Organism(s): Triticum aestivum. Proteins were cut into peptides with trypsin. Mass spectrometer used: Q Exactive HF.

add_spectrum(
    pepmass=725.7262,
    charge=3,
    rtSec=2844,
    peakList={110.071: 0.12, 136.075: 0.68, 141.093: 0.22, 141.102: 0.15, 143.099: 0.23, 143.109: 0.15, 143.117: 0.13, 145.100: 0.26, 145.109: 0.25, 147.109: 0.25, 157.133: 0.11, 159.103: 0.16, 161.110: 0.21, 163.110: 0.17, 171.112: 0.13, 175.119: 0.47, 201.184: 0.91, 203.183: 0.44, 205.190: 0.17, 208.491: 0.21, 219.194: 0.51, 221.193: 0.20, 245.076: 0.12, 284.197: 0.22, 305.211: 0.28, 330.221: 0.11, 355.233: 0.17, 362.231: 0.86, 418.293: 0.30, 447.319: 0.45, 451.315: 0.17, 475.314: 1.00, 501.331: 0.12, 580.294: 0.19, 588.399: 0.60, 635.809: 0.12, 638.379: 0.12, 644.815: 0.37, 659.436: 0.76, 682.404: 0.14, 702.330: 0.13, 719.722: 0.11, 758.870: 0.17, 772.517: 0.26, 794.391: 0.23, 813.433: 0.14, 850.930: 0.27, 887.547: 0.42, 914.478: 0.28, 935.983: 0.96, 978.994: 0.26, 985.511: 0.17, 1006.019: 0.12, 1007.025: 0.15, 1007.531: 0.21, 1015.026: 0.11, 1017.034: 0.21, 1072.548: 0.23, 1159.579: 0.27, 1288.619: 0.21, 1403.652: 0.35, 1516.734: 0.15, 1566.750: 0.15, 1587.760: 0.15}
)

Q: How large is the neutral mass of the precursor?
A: It is 2174.157 Da, since (m/z − 1.00728) × 3 gives that value.

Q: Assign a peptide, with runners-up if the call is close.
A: [iTRAQ8plex]-GILAIDESSATC[Methylthio]GK[iTRAQ8plex]R (confidence 99%)

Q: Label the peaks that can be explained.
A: y1+ 175.119 | y4+ 813.433 | y5+ 914.478 | y6+ 985.511 | y7+ 1072.548 | y8+ 1159.579 | y8++ 580.294 | y9+ 1288.619 | y9++ 644.815 | y10+ 1403.652 | y10++ 702.330 | y11+ 1516.734 | y11++ 758.870 | y12+ 1587.760 | y12++ 794.391 | y13++ 850.930 | b1+ 362.231 | b2+ 475.314 | b3+ 588.399 | b4+ 659.436 | b5+ 772.517 | b6+ 887.547 | y9-H2O++ 635.809 | a2+ 447.319 | parent-H2O+++ 719.722 | int. DE 245.076 | intact tag 305.211

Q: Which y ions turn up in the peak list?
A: y1, y4, y5, y6, y7, y8, y9, y10, y11, y12 and y13.